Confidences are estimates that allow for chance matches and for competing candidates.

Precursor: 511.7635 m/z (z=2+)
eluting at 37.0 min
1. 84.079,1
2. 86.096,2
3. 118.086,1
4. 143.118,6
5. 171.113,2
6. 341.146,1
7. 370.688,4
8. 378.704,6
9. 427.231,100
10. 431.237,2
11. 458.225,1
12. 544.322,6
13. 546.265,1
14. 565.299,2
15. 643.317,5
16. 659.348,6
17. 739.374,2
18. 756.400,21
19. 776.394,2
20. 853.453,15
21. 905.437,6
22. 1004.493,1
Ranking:
1) KTFSTPNEV (90%)
Monoisotopic mass: 1021.5080 Da
Error: +4.3 ppm
Explained intensity: 7%
Bond coverage: 3 of 8
From protein: Zinc finger and BTB domain-containing protein 2 (ZBTB2, Q8N680)
Location: 455-463
Species: Homo sapiens
Peaks accounted for: 84.079 (K-NH3 immonium); 118.086 (y1+); 458.225 (y4+); 565.299 (b5+); 776.394 (b7+); 905.437 (b8+)

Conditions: Source species: Homo sapiens. Protease treatment was omitted before the peptides were measured. Instrument | Orbitrap Fusion.